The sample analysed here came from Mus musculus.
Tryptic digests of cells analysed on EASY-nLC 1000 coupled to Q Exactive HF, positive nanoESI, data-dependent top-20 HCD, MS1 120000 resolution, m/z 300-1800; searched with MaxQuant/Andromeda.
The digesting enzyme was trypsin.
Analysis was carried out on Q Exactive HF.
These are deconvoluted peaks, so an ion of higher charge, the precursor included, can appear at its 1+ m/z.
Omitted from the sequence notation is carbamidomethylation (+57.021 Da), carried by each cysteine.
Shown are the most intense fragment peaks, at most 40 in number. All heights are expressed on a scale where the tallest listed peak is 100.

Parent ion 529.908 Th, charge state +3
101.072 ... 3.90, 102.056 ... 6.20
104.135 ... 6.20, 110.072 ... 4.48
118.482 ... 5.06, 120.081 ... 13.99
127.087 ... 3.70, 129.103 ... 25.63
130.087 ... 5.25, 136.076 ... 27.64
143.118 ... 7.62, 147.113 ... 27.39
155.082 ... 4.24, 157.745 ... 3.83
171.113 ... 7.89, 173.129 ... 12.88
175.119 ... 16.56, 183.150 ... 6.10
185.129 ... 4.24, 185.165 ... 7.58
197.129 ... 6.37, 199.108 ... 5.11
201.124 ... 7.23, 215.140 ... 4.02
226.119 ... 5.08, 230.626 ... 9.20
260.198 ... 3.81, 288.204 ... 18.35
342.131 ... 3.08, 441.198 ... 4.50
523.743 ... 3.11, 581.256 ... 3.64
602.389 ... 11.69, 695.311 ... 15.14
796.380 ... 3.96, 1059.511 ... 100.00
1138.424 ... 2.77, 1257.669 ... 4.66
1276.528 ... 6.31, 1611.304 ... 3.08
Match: TPLDDYSGECFRK, probability 99%
PTMs: only the fixed ones
Formula: C68H102N18O24S
Explained intensity: 37%
Bonds covered: 6 of 12
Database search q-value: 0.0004
Residues whose order the peaks leave open: T1-P2, Y6-S7, G8-R12
Fragment annotation: 147.11 is y1; 796.38 is y6; 523.74 is y8^2; 581.26 is y9^2; 1276.53 is y10; 695.31 is y11^2; 199.11 is b2; 129.10 is y1-H2O; 130.09 is y1-NH3; 171.11 is a2; 441.20 is int PLDD; 102.06 is imm E; 120.08 is imm F; 136.08 is imm Y